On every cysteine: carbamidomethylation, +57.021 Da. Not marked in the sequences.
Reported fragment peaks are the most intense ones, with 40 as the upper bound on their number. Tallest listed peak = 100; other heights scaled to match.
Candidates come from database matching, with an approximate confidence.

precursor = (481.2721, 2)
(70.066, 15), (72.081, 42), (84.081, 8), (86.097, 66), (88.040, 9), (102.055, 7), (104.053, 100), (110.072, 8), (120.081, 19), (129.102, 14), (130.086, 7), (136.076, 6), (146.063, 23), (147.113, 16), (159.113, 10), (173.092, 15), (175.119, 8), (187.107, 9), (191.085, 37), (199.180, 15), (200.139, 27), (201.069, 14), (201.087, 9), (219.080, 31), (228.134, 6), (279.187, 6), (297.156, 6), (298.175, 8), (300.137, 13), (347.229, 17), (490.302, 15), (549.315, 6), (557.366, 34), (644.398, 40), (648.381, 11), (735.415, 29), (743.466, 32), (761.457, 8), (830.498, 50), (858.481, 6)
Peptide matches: {"MSVSPISLK": 0.99}
Molecular formula: C42H76N10O13S | Calculated monoisotopic mass: 960.5314 Da | Matched intensity: 71%
Ion assignments: y1 at 147.113; y3 at 347.229; y5 at 557.366; y5++ at 279.187; y6 at 644.398; y7 at 743.466; y8 at 830.498; b2 at 219.080; y1-H2O at 129.102; y1-NH3 at 130.086; b2-H2O at 201.069; b3-H2O at 300.137; a2 at 191.085; internal SV-CO at 159.113; internal SV at 187.107; internal SPI at 298.175; imm(P) at 70.066; imm(V) at 72.081; imm(K-NH3) at 84.081; imm(L/I) at 86.097; imm(M) at 104.053

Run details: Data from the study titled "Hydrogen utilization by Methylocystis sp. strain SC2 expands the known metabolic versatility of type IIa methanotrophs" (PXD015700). Organism: Methylocystis hydrogenophila. Recorded for this sample: strain: SC2; material: cells. Cleavage enzyme: trypsin. The instrument was Q Exactive.